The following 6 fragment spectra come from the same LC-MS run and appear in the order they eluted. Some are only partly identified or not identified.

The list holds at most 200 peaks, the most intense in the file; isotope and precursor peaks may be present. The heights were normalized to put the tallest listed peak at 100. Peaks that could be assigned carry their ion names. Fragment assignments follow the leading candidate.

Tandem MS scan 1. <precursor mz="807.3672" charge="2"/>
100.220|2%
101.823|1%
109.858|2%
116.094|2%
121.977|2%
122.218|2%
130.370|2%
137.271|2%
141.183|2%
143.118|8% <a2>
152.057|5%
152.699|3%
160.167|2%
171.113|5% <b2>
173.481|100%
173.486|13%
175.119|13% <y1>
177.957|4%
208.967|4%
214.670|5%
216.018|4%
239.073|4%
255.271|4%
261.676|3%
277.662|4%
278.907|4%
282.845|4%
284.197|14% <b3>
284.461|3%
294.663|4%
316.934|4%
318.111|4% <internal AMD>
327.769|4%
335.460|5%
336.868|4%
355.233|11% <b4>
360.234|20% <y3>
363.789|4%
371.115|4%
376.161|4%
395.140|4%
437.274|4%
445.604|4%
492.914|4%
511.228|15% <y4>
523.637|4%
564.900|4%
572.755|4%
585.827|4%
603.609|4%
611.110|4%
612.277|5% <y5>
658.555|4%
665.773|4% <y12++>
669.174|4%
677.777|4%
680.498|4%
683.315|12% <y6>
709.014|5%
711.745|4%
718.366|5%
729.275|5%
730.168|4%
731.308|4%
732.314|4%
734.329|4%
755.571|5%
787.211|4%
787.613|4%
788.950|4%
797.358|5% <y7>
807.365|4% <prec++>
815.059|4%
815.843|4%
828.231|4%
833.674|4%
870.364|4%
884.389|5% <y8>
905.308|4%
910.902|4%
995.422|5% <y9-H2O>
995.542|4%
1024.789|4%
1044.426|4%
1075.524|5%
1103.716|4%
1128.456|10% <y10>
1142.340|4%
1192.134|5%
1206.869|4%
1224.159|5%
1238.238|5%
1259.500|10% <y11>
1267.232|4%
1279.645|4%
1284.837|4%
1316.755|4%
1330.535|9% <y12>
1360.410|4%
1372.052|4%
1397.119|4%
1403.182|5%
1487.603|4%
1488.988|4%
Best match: GILAMDESNATC[+47.9847]GKR
Confidence: very likely, 90%
Modified residues: trioxidation on C12 | Theoretical neutral mass: 1612.7185 Da | Precursor mass error: +0.8 ppm | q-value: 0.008 | Protein match: Fructose-bisphosphate aldolase 1, chloroplastic (ALDCHL, Q42690) | Residues the ladder does not order: G1-I2, D6-E7, G13-K14

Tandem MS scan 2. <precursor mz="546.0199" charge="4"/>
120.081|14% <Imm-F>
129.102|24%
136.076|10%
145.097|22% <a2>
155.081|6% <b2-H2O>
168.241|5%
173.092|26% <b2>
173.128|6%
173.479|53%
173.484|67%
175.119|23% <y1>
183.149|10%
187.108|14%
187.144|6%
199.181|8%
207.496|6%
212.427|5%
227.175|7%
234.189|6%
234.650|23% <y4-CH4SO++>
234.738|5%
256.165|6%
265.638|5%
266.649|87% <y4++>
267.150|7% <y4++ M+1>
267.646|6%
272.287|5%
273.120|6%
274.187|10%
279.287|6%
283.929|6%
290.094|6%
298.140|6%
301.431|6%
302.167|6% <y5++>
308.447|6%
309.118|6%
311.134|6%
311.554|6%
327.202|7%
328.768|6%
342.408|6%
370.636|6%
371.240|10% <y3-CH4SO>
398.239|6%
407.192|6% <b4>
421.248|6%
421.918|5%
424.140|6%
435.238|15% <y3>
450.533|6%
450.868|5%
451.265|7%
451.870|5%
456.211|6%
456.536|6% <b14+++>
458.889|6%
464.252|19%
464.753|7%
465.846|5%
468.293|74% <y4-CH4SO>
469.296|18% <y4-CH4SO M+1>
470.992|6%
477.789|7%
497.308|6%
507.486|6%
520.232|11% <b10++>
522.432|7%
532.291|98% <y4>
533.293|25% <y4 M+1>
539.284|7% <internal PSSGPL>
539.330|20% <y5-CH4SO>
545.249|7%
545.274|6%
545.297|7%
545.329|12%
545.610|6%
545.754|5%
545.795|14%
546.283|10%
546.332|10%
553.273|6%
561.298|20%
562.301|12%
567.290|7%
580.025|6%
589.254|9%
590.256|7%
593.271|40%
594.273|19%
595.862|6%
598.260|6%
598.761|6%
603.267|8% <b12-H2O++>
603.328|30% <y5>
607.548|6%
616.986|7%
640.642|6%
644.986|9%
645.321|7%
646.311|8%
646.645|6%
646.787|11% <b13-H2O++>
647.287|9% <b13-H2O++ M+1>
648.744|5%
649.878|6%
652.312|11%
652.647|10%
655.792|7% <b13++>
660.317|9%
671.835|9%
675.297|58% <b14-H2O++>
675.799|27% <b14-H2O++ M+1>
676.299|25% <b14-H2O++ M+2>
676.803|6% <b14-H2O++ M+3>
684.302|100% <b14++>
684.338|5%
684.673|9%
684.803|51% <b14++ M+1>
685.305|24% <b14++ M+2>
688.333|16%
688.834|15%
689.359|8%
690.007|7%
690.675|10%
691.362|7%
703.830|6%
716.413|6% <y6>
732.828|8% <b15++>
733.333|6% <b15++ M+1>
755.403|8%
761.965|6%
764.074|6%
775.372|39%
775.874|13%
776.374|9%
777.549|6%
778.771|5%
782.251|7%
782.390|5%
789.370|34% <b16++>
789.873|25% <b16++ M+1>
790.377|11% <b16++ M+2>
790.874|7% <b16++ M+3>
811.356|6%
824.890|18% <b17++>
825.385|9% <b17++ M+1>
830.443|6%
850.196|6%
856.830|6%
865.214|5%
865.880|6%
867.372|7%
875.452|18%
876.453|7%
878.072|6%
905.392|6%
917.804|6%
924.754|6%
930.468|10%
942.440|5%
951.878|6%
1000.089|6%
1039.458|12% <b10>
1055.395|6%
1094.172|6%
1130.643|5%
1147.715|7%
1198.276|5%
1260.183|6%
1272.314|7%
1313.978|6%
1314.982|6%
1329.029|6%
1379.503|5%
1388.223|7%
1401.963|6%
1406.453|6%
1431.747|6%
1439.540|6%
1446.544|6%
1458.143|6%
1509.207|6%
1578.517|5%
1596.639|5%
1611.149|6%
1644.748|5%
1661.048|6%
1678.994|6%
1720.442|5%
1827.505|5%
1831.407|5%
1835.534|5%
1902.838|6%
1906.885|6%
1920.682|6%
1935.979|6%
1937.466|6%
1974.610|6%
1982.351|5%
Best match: TAFSAATHHDPSSGPLAPIM[+15.9949]R via the M+1 peak
Confidence: very likely, 90%
Modified residues: oxidation on M20 | Theoretical neutral mass: 2179.0480 Da | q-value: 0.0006 | Protein match: ADP-ribosylglycohydrolase (CHLRE_16g674700v5, A0A2K3CVH3) | Residues the ladder does not order: T1-A2, F3-S4, A5-D10, P11-S13, I19-M20

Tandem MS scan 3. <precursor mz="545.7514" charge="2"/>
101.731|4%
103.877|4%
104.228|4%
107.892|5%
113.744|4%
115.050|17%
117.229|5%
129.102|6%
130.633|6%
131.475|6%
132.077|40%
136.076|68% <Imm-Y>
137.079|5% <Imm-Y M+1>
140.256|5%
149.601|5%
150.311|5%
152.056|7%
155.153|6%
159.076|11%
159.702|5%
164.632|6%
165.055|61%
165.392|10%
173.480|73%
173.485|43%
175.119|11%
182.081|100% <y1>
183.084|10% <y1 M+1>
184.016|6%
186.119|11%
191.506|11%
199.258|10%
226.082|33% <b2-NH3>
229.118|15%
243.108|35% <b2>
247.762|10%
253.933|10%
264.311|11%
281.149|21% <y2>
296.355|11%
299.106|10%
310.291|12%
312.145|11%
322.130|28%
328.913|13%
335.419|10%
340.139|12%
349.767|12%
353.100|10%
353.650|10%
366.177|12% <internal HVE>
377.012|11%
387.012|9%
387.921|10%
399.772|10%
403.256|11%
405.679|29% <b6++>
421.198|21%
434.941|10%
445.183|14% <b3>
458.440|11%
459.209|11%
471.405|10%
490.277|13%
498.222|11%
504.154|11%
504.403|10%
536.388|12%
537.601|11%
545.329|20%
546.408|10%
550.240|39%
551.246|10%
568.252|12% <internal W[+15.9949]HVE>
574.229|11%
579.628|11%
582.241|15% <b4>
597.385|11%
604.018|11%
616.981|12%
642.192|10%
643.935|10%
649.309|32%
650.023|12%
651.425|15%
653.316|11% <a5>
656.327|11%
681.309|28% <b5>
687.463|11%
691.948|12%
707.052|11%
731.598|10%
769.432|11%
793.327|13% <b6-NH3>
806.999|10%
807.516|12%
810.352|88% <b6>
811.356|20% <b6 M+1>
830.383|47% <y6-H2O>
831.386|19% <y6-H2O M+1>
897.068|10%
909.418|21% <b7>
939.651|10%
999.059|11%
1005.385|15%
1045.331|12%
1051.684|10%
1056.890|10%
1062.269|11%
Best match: NQW[+15.9949]HVEVY
Confidence: likely, 75%

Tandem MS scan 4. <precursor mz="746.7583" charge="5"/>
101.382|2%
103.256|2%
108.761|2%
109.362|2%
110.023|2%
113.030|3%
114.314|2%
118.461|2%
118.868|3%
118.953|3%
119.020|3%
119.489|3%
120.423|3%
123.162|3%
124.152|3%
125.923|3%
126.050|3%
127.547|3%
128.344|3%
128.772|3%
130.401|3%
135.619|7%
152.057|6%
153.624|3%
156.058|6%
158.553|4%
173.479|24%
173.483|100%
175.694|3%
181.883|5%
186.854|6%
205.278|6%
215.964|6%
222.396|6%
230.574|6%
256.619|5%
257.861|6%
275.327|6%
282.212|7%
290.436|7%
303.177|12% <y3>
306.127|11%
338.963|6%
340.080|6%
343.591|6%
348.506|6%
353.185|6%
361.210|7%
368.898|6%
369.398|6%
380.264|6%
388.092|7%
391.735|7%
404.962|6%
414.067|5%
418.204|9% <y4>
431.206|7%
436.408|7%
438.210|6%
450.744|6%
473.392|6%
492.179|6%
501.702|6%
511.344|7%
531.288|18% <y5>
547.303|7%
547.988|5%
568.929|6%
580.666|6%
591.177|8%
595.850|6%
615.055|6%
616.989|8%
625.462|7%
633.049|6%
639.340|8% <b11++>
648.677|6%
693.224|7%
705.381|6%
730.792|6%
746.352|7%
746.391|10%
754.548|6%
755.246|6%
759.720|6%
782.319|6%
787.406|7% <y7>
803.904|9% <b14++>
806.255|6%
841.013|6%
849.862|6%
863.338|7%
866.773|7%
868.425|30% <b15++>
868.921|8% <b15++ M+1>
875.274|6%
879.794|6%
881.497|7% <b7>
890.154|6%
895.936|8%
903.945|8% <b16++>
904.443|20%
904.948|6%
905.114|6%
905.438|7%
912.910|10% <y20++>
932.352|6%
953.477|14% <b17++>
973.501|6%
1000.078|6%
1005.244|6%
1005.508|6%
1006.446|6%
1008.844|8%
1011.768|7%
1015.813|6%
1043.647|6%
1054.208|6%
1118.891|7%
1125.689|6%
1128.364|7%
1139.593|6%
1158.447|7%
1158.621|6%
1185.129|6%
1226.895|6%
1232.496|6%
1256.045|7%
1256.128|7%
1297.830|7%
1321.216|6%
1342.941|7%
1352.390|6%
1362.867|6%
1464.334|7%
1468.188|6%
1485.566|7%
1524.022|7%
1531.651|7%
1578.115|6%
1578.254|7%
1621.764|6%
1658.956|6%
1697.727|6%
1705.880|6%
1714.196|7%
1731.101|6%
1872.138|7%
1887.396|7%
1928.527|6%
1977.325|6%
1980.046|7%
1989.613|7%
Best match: LRPLYTHPNANVDDEAVVGN[+0.9840]GHGGGGGGTEQQLDAGR
Confidence: very likely, 90%
Modified residues: deamidation on N20 | Theoretical neutral mass: 3728.7527 Da | Precursor mass error: +0.6 ppm | Protein match: FAD-binding FR-type domain-containing protein (CHLRE_09g401515v5, A0A2K3DF08) | Residues the ladder does not order: L1-H7, P8-N11, V12-D14, V18-E30, A35-R37

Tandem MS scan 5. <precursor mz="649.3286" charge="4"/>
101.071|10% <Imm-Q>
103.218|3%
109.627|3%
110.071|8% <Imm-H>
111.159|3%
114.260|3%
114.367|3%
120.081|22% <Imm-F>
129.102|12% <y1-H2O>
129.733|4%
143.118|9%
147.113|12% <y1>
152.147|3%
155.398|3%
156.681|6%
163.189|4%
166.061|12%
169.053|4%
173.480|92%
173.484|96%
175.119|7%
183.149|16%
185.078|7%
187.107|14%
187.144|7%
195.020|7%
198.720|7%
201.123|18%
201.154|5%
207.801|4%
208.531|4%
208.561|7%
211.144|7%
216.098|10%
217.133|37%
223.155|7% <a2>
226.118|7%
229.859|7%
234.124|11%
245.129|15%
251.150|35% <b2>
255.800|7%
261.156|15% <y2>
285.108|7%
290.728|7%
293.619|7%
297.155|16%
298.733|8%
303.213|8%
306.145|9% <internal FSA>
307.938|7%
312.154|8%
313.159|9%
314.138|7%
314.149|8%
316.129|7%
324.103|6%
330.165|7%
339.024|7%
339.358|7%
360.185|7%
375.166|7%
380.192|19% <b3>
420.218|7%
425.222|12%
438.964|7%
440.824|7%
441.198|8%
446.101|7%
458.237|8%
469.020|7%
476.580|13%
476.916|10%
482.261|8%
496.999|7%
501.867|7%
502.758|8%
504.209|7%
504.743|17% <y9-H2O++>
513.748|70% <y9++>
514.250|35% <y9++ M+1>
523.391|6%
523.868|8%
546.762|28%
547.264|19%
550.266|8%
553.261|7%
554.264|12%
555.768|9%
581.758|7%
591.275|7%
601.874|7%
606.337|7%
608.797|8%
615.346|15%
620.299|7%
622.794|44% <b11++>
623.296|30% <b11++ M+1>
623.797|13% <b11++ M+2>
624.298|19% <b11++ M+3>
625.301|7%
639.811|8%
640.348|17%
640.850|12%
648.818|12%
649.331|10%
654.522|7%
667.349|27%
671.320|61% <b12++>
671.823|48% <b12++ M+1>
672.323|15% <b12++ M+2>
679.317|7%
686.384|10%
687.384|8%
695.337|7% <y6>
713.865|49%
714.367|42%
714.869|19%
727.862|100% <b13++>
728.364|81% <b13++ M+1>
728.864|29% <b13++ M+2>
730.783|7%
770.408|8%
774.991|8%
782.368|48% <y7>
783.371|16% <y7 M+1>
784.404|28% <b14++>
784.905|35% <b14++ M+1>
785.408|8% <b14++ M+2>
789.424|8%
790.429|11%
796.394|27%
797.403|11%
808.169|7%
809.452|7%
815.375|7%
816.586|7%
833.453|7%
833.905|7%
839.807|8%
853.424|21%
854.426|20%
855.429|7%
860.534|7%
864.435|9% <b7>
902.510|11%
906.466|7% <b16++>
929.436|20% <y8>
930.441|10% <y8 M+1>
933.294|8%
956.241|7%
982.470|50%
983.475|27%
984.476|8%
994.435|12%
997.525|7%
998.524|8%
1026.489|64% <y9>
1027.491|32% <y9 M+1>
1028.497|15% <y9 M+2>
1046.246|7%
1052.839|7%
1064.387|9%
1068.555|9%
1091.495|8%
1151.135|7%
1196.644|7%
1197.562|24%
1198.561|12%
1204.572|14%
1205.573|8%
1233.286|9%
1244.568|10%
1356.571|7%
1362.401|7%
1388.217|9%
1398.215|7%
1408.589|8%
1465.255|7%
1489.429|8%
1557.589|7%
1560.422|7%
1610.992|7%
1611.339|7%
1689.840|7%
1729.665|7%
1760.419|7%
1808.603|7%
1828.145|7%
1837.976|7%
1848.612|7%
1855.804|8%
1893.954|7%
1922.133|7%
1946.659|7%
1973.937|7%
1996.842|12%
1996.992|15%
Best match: IHEWVQAHGGEPIIPFSASFENK via the M+1 peak
Confidence: near certain, 99%
Modified residues: none | Theoretical neutral mass: 2592.2761 Da | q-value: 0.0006 | Protein match: Obg-like ATPase 1 (CHLRE_02g104900v5, A8I495) | Residues the ladder does not order: I1-H2, W4-A7, H8-E11, A18-E21

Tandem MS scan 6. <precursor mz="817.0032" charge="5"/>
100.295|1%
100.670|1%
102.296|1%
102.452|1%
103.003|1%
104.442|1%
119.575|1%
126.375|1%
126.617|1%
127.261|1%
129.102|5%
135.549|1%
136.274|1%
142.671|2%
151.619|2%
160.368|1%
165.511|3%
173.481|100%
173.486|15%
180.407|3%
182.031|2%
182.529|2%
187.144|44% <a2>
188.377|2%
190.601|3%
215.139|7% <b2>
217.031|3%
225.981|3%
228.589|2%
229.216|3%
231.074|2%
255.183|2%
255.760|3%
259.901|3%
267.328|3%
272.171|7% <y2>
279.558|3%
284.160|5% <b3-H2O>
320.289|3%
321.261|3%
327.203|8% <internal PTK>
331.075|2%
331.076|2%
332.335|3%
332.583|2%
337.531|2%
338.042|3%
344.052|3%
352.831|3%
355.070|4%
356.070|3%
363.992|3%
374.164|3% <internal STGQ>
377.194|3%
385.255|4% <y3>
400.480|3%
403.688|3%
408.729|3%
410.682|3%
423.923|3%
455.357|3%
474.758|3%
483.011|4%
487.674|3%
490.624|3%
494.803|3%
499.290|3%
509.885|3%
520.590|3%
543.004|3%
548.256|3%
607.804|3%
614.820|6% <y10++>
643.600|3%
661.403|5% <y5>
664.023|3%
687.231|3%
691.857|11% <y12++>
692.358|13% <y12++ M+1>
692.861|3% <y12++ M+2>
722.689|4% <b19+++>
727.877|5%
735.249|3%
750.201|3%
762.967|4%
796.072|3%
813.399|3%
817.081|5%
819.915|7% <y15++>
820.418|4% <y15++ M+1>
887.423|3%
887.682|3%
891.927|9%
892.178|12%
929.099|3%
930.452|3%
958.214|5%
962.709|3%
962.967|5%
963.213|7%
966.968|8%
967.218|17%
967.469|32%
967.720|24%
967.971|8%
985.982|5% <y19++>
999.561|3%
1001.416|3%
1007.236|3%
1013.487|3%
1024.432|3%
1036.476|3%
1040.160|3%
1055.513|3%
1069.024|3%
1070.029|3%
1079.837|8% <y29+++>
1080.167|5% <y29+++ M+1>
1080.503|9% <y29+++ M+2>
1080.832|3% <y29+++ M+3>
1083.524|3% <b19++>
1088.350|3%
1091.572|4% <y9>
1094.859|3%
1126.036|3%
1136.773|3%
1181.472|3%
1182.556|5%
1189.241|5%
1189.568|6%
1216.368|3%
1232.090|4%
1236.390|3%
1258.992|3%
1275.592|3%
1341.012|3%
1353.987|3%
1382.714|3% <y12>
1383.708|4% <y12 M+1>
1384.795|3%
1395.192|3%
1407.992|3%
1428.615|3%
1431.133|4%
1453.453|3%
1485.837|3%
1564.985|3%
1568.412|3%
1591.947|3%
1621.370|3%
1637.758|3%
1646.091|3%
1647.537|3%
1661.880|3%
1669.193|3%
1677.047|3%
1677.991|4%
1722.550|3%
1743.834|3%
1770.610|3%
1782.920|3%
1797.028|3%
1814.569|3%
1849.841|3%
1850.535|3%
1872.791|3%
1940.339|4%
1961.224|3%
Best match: TLSTIPTKPEDLPHWNYDGSSTGQAPGHDSEVYLIPR via the M+2 peak
Confidence: very likely, 90%
Modified residues: none | Theoretical neutral mass: 4077.9708 Da | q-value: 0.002 | Residues the ladder does not order: T1-L2, S3-K8, P9-D18, S20-T22, G23-A25, P26-G27, D29-V32, Y33-L34, P36-R37

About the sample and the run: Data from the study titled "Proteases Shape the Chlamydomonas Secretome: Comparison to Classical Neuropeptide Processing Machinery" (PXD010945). Sample species: Chlamydomonas reinhardtii. Conditions of this sample: material: soluble secretome of mating gametes; extract: SDS-PAGE gel slice, tryptic digest. The digest was prepared with trypsin. Setup: Orbitrap Fusion, HCD.